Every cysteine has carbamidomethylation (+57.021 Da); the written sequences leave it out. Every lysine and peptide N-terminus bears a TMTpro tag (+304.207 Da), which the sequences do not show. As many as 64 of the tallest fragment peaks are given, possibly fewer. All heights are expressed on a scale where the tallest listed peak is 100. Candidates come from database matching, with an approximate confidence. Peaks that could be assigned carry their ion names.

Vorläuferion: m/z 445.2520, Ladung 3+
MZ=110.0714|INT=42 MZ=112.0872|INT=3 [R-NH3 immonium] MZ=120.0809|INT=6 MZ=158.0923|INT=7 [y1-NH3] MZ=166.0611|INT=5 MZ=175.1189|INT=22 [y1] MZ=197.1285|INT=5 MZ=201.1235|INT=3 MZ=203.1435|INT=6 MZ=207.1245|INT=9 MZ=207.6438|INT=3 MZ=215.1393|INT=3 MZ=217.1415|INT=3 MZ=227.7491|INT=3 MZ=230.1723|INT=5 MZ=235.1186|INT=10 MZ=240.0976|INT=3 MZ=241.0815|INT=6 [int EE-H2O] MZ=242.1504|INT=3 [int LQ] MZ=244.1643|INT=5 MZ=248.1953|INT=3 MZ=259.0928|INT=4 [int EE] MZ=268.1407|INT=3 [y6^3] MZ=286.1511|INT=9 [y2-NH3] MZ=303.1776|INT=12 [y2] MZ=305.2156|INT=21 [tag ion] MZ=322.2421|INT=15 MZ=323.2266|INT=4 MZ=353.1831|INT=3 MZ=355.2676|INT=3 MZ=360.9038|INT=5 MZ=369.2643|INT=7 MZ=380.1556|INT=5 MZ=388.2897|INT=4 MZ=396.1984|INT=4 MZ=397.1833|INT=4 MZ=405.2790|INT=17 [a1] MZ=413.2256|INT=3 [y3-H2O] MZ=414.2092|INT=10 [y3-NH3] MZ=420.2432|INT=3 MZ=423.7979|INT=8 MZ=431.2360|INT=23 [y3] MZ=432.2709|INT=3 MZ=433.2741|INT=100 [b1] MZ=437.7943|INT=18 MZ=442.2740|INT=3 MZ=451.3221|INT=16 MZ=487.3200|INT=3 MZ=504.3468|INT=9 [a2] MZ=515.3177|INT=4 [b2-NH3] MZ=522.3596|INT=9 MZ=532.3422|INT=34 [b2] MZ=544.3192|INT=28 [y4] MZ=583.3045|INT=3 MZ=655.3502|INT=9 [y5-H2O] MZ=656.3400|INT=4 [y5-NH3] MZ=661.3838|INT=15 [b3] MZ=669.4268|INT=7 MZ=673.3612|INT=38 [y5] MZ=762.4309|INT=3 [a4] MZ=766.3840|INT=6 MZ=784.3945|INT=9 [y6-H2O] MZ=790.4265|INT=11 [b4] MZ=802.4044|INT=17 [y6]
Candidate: QVEELQQR
Confidence: 0.99
Elemental formula: C50[13C]7H97N15[15N]2O19
Matched intensity: 63%
Bonds covered: 7 of 7
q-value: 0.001
Source protein: Partner of Y14 and mago (PYM1, Q9BRP8)
Position in protein: 163-170
Protein's organism: Homo sapiens
Neutral mass: 1332.734 Da
Order not shown by the fragments: none

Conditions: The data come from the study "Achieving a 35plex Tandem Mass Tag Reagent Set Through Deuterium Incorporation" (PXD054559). Taxon: Homo sapiens. The proteins had been digested by trypsin. These are HCD spectra.